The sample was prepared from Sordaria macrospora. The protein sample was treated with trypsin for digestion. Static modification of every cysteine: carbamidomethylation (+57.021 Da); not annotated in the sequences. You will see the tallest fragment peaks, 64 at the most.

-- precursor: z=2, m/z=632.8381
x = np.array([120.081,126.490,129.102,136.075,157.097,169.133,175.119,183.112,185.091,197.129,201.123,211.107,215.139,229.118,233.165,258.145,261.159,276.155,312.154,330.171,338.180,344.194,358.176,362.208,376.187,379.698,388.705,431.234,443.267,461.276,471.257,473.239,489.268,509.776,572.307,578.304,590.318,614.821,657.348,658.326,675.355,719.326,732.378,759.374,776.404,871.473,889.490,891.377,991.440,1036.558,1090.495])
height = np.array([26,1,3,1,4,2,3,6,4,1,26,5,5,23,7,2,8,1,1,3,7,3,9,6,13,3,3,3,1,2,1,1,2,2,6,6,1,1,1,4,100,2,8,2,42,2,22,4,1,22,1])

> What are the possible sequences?
EVFLTPFANAR
Confidence in the match: confident, 99%
Next best: -

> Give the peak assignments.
{"imm. F": 120.081, "y1": 175.119, "int(LT-H2O)": 197.129, "a2": 201.123, "b2-H2O": 211.107, "int(LT)": 215.139, "b2": 229.118, "int(FL-CO)": 233.165, "int(FL)": 261.159, "y6++": 338.180, "int(FLT-H2O)": 344.194, "b3-H2O": 358.176, "int(FLT)": 362.208, "b3": 376.187, "y7-H2O++": 379.698, "y7++": 388.705, "y4": 431.234, "a4": 461.276, "b4-H2O": 471.257, "b4": 489.268, "y9-H2O++": 509.776, "b5-H2O": 572.307, "y5": 578.304, "b5": 590.318, "y6-NH3": 658.326, "y6": 675.355, "y7-NH3": 759.374, "y7": 776.404, "y8-H2O": 871.473, "y8": 889.490, "y9": 1036.558}

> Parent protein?
Ubiquitin-activating enzyme E1-like (SMACR_07257, A0A8S8ZMW9), residues 435 to 445.

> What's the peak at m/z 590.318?
The m/z 590.318 peak is b5, meaning the first 5 residues (EVFLT), charge 1+.

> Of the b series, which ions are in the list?
b2, b3, b4 and b5.